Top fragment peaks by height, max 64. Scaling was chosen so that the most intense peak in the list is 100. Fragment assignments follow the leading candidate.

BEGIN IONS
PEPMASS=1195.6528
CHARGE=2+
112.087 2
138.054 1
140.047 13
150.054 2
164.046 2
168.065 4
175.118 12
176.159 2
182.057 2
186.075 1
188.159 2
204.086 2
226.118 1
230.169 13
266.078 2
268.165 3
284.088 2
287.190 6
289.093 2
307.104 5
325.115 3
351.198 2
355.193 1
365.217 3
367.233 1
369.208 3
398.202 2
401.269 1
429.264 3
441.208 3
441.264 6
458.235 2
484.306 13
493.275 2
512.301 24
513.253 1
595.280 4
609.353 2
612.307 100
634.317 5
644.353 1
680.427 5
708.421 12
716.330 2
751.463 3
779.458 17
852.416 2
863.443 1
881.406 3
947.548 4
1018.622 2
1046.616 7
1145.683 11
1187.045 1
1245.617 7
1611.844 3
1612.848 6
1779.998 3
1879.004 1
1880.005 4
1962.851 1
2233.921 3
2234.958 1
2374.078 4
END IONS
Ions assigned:
612.307 y6
512.301 b4
779.458 b7
484.306 a4
230.169 tag ion
708.421 b6
175.118 y1
1145.683 b11
1245.617 y13
1046.616 b10
441.264 b3
287.190 b1
680.427 a6
947.548 b9
595.280 y6-17
881.406 y9
268.165 internal-APV
1611.844 y17
441.208 y4-17
365.217 internal-PVAP
751.463 a7
609.353 b5
1018.622 a10
458.235 y4
493.275 internal-PGAPVA
112.087 R-17 immonium
1879.004 y20
226.118 internal-PGA
367.233 internal-PAVV
Best hit: (tmt)-GPGAPVAPAVVPPAVPGDPGP(ox)P(ox)GR - low; else (tmt)-GPGAPVAPAVVPPAVPGDP(ox)GPP(ox)GR - very low

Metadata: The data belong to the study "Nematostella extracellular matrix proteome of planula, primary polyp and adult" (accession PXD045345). Sample origin: Nematostella vectensis. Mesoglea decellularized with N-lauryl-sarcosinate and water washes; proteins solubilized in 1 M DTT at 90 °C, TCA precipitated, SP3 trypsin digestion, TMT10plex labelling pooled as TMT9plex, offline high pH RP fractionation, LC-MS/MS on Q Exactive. Recorded for this sample: material: decellularized mesoglea (extracellular matrix). Cleavage enzyme: trypsin. The measurements were made on Q Exactive.